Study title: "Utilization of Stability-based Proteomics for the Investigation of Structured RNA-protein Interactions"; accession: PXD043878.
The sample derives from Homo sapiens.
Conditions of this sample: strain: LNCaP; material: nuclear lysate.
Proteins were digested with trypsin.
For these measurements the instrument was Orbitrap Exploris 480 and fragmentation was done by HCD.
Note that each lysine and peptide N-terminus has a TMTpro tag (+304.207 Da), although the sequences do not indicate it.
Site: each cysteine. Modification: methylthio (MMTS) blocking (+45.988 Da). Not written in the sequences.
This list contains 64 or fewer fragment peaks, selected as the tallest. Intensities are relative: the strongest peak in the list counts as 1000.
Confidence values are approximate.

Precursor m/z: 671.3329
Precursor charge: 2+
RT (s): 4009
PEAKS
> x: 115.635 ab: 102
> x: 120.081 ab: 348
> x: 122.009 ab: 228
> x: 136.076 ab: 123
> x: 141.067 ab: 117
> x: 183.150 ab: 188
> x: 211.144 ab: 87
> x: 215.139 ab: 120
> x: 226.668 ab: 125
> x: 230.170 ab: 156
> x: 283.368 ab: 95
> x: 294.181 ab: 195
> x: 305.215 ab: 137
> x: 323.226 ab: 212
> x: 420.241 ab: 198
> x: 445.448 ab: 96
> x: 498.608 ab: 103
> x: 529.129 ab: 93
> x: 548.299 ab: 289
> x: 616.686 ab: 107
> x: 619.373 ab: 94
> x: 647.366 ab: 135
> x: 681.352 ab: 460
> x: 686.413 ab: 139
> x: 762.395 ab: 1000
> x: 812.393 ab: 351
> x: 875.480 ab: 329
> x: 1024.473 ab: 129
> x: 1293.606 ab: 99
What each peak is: 762.395 b4 | 875.480 b5 | 548.299 b2 | 305.215 intact tag | 647.366 b3 | 1024.473 b6 | 619.373 a3
Peptide candidates: {"QDVDLCLVS": "probable"}
Modifications: only the fixed ones | Molecular formula: C50[13C]7H97N11[15N]2O19S2 | Precursor error: -9.5 ppm | Share of listed intensity explained: 36% | Cleavages seen: 5 of 8 | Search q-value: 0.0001 | Organism: Homo sapiens | Termini: one end was not made by the enzyme | Residues whose order the peaks leave open: Q1-D2, L7-S9